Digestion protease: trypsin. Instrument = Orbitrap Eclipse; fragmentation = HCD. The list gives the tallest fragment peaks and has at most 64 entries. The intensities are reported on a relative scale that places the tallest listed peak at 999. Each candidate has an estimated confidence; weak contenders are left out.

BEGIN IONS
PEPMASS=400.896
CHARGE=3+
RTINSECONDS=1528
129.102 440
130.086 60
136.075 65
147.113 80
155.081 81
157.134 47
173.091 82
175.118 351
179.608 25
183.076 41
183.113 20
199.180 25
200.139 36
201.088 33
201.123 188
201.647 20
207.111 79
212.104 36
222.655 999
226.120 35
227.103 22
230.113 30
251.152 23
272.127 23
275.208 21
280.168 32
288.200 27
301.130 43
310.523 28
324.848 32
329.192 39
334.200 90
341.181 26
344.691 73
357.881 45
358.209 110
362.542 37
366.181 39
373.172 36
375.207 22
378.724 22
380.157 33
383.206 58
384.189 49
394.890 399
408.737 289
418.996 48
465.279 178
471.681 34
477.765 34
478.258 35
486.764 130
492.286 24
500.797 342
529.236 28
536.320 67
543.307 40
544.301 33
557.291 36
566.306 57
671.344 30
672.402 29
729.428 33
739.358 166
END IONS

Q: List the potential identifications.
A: EAALKEDLRR (confident)

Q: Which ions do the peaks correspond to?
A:
mz,ion
175.118,y1+
222.655,y3++
280.168,y4++
344.691,y5++
408.737,y6++
465.279,y7++
310.523,y7+++
500.797,y8++
334.200,y8+++
536.320,y9++
357.881,y9+++
201.088,b2+
272.127,b3+
671.344,y5-NH3+
492.286,y8-NH3++
183.076,b2-H2O+
739.358,b7-H2O+
173.091,a2+
394.890,p-H2O+++
373.172,KED internal